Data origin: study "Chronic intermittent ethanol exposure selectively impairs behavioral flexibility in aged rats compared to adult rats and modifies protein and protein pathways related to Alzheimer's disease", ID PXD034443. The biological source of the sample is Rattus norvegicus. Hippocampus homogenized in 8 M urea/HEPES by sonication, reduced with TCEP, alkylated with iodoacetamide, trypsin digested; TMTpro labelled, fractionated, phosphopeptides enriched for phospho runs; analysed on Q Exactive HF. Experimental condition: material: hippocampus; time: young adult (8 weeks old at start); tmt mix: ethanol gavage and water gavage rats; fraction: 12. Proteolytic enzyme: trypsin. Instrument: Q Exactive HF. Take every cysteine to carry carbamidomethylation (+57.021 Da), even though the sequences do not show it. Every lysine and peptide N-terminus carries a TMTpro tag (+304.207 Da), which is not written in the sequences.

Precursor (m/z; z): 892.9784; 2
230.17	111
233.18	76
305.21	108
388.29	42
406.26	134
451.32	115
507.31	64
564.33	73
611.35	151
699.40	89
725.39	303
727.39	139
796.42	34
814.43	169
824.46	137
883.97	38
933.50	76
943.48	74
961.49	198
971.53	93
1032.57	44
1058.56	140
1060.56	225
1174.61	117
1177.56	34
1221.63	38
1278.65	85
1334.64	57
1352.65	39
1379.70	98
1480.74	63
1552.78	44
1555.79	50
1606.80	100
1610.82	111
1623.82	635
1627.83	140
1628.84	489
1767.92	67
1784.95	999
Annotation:
451.32  y1 +K
611.35  y2 +C
725.39  y3 +N
824.46  y4 +V
971.53  y5 +F
1058.56  y6 +S
1221.63  y7 +Y
1278.65  y8 +G
1379.70  y9 +T
406.26  b1 +T
507.31  b2 +T
564.33  b3 +G
727.39  b4 +Y
814.43  b5 +S
961.49  b6 +F
1060.56  b7 +V
1174.61  b8 +N
1334.64  b9 +C
796.42  b5-H2O
943.48  b6-H2O
699.40  a4
933.50  a6
1032.57  a7
883.97  prec-H2O²⁺
1784.95  prec
305.21  whole tag
Proposed peptide: TTGYSFVNCK, firm
Modifications: only the fixed ones | Chemical formula: C67[13C]14H127N15[15N]4O23S | Monoisotopic mass: 1783.9424 Da | Error: -0.1 ppm | Share of listed intensity explained: 65% | Protein: Elongation factor Ts, mitochondrial (Tsfm, Q9QYU2) | Protein positions: 55-64 | Taxon: Rattus norvegicus | Precursor neutral mass: 1783.942 Da | Stretches of unproven order: none